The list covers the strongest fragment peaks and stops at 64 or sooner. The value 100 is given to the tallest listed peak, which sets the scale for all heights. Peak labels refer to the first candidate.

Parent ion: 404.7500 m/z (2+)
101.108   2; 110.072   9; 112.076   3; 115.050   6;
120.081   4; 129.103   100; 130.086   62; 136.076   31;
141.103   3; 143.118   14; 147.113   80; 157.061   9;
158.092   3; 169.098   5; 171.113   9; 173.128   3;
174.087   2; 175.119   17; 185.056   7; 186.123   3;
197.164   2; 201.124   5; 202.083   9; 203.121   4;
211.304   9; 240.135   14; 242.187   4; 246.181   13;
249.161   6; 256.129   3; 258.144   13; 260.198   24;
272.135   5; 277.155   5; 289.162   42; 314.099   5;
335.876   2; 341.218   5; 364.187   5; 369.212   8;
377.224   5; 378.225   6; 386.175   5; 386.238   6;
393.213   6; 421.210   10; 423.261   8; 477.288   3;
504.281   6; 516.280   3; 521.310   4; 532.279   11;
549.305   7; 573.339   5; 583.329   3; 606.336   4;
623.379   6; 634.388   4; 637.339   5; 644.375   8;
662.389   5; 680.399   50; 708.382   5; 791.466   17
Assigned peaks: 147.113 = y(1), 260.198 = y(2), 423.261 = y(3), 623.379 = y(5), 680.399 = y(6), 186.123 = b(2), 386.238 = b(4), 549.305 = b(5), 662.389 = b(6), 129.103 = y(1)-H2O, 130.086 = y(1)-NH3, 242.187 = y(2)-H2O, 169.098 = b(2)-NH3, 256.129 = b(3)-NH3, 369.212 = b(4)-NH3, 532.279 = b(5)-NH3, 644.375 = b(6)-H2O, 101.108 = a(1), 521.310 = a(5), 173.128 = int SL-CO, 201.124 = int SL, 240.135 = int GSL-H2O, 249.161 = int LY-CO, 258.144 = int GSL, 277.155 = int LY, 364.187 = int SLY, 421.210 = int GSLY, 136.076 = imm Y
Top candidate: KGSLYLK
Confidence in the match: high, 99%
Mods: none | Formula: C38H65N9O10 | Theoretical neutral mass: 807.4854 Da | Mass error: +0.0 ppm | From protein: Fructose-1,6-bisphosphatase class 3 (fbp, Q45597) | Location: 397-403

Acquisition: The specimen is from Bacillus subtilis subsp. subtilis str. 168. The sample: strain: 168. Proteins were subjected to digestion with trypsin. Spectra from Q Exactive.